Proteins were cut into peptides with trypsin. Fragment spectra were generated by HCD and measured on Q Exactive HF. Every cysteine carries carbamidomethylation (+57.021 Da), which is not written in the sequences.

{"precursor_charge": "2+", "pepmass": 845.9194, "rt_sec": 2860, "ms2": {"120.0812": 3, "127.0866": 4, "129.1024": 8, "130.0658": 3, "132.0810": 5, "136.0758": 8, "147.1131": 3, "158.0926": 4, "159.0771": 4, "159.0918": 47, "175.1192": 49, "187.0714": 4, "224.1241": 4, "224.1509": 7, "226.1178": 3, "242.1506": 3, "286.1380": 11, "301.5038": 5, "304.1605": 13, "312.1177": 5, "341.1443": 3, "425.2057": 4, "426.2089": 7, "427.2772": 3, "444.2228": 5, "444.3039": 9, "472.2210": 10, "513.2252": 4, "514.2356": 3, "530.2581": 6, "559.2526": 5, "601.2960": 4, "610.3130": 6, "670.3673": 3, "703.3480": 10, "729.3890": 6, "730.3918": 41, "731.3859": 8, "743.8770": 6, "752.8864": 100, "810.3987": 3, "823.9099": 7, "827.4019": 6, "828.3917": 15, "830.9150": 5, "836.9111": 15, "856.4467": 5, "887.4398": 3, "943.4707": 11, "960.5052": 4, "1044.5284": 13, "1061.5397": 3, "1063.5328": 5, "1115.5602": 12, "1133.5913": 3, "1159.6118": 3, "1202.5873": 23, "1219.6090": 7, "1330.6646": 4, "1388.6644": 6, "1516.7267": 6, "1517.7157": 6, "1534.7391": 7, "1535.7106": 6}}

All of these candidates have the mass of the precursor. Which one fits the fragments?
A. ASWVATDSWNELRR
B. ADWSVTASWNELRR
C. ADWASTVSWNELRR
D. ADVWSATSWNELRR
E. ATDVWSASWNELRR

Answer: D
The b and y ions that match come to 7 for A, 8 for B, 7 for C, 14 for D and 5 for E.

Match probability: 0.99
Marked peaks:
y1-17: 158.0926
a2: 159.0771
immonium W: 159.0918
y1: 175.1192
b2: 187.0714
b3: 286.1380
y3-17: 427.2772
a4: 444.2228
y3: 444.3039
b4: 472.2210
b5: 559.2526
y10-18(2+): 601.2960
y10(2+): 610.3130
y5-17: 670.3673
y11(2+): 703.3480
y12-18(2+): 743.8770
y12(2+): 752.8864
y13(2+): 810.3987
parent-18(2+): 836.9111
y6-17: 856.4467
y7-17: 943.4707
y7: 960.5052
y8-17: 1044.5284
y8: 1061.5397
y9-17: 1115.5602
y10-17: 1202.5873
y10: 1219.6090
y11-17: 1388.6644
b13: 1516.7267